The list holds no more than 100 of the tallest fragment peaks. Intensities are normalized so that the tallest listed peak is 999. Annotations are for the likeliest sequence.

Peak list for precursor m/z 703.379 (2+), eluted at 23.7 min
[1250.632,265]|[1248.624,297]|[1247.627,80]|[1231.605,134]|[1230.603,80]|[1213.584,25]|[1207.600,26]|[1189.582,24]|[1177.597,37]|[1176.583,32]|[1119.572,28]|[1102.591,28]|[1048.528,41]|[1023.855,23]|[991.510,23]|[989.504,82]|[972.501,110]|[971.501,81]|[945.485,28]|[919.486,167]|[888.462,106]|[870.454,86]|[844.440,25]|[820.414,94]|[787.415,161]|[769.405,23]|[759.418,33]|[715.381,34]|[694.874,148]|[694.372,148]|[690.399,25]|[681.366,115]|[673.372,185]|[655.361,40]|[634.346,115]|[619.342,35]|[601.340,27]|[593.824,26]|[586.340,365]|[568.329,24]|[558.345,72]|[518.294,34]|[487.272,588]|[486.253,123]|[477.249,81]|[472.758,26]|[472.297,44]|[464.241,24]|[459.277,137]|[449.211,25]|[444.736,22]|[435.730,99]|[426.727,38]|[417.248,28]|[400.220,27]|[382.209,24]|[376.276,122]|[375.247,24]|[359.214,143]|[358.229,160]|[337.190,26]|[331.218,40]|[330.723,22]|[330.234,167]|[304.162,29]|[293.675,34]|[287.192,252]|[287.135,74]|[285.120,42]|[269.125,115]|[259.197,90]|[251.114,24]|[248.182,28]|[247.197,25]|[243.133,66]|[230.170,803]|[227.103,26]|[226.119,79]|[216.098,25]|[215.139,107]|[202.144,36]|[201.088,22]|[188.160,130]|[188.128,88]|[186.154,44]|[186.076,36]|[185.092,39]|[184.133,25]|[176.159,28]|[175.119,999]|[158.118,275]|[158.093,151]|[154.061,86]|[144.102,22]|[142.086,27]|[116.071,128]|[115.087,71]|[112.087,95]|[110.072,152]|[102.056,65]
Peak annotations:
175.119: y1+
230.170: whole tag
487.272: b3+
586.340: b4+
287.192: b1+
673.372: b5+
919.486: y8+
330.234: a2+
787.415: b6+
358.229: b2+
158.093: y1-NH3+
694.874: precursor-H2O++ M+1
694.372: precursor-H2O++
459.277: a3+
215.139: internal TL
888.462: b7+
112.087: immonium R-NH3
820.414: y7+
259.197: a1+
870.454: b7-H2O+
989.504: b8+
971.501: b8-H2O+
287.135: y2-NH3+
558.345: a4+
243.133: internal LE
102.056: immonium E
1048.528: y9+
655.361: b5-H2O+
619.342: y5+
518.294: y4+
715.381: y6-H2O+
759.418: a6+
304.162: y2+
1119.572: y10+
1102.591: b9+
417.248: y3+
400.220: y3-NH3+
216.098: internal NT
568.329: b4-H2O+
769.405: b6-H2O+
201.088: internal AE
Proposed peptides:
- (tmt)-GAEVSNTTLER (prob. 0.99)
Modified residues: a TMT 6/10/11-plex tag on the N-terminus; Formula: C55[13C]4H101N16[15N]O22; Calculated monoisotopic mass: 1404.7412 Da; Bonds covered: 10 of 10; Protein match: Zinc phosphodiesterase ELAC protein 2 (Elac2, Q80Y81); Protein positions: 609-619; Taxon: Mus musculus; Measured neutral mass: 1404.743 Da; Order not fixed by the main ion series: none

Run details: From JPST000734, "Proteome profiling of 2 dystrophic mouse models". The specimen is from Mus musculus. The sample: strain: C57BL/6 background; material: tibialis anterior muscle; health: mixed: healthy and Duchenne muscular dystrophy models; time: 80 weeks of age; multiplexed genotypes: wild type, mdx, mdx52 (3 mice each); fraction: IEF fraction 48. The enzyme used for digestion was trypsin. The instrument in this experiment was Q Exactive; ions were fragmented by HCD.